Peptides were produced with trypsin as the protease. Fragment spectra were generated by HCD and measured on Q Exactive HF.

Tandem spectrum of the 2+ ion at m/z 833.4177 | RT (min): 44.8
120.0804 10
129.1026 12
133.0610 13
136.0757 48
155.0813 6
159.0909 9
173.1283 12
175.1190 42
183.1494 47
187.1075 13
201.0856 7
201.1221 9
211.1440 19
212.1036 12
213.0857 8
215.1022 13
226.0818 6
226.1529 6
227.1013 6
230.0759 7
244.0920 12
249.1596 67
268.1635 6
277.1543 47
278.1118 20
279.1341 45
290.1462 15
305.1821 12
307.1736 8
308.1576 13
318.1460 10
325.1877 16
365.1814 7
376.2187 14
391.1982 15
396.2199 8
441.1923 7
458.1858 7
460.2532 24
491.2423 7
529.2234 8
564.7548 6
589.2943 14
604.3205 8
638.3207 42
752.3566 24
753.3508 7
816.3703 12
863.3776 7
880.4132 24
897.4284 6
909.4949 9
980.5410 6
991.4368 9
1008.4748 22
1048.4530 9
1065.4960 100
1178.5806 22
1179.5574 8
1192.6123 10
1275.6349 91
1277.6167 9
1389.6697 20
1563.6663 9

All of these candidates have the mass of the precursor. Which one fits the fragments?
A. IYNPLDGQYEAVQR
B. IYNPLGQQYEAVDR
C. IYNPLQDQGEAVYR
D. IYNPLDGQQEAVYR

Answer: B (IYNPLGQQYEAVDR).

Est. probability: 99%
Matched peaks: 136.08 -> immonium Y, 175.12 -> y1, 183.15 -> int(PL-28), 187.11 -> int(VD-28), 201.09 -> int(EA), 211.14 -> int(PL), 212.10 -> int(NP), 215.10 -> int(VD), 249.16 -> a2, 268.16 -> int(PLG), 277.15 -> b2, 278.11 -> int(YN), 290.15 -> y2, 325.19 -> int(NPL), 391.20 -> b3, 460.25 -> y4, 589.29 -> y5, 638.32 -> y11(2+), 752.36 -> y6, 880.41 -> y7, 1008.47 -> y8, 1065.50 -> y9, 1178.58 -> y10, 1275.63 -> y11, 1277.62 -> b11, 1389.67 -> y12